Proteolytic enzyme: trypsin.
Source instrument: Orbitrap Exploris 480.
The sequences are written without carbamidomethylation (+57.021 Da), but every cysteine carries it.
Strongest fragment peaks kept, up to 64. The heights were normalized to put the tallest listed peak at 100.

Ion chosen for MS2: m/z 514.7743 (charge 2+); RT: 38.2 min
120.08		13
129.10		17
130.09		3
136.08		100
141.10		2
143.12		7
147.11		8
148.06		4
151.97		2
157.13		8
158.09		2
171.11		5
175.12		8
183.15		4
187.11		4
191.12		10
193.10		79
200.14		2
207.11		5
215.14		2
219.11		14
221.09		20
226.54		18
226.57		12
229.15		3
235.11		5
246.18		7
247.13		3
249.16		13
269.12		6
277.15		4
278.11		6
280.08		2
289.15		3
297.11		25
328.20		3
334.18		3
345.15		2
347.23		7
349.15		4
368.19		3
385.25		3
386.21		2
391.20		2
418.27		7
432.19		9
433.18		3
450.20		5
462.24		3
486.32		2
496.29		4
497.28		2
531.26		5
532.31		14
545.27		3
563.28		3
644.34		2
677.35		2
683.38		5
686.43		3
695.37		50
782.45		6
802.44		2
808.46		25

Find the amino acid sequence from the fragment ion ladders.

Precursor record: m/z 514.7743 | charge 2+ | neutral mass 1027.534 Da.

y series, read from the C-terminus, starting from water plus a proton (19.018):
y1 147.11: +128.09 = K
y2 246.18: +99.07 = V
y3 347.23: +101.05 = T
y4 418.27: +71.04 = A
y5 532.31: +114.04 = N
y6 695.37: +163.06 = Y
y7 808.46: +113.09 = L/I
Subtract the last y ion from the whole peptide (MH+): 220.08 = a gap that may be G + Y (this step gives no order)

The b series goes from the N-terminus, and its starting value is a proton (1.007):
b2 221.09: +220.08 = a gap that may be G + Y (this step gives no order)
b3 334.18: +113.09 = L/I

So far the sequence reads (220.08 Da)LYNATVK, with masses in place of the unread parts. Each L may be isoleucine.

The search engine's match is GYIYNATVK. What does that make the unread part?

220.08 = GY (calculated 220.085)
The peptide's calculated mass is 1027.534 Da.

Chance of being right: 99%
Fragment annotation: immonium Y 136.08 | a2 193.10 | y6 695.37 | y7 808.46 | b2 221.09 | y1-H2O 129.10 | y5 532.31 | int(YI-CO) 249.16 | y1 147.11 | y3 347.23 | y4 418.27 | y2 246.18 | int(YN) 278.11 | int(YNAT) 450.20 | int(YI) 277.15 | int(YNA) 349.15 | b3 334.18 | y1-NH3 130.09 | y2-NH3 229.15 | int(IYNA) 462.24 | int(IYN) 391.20 | y6-H2O 677.35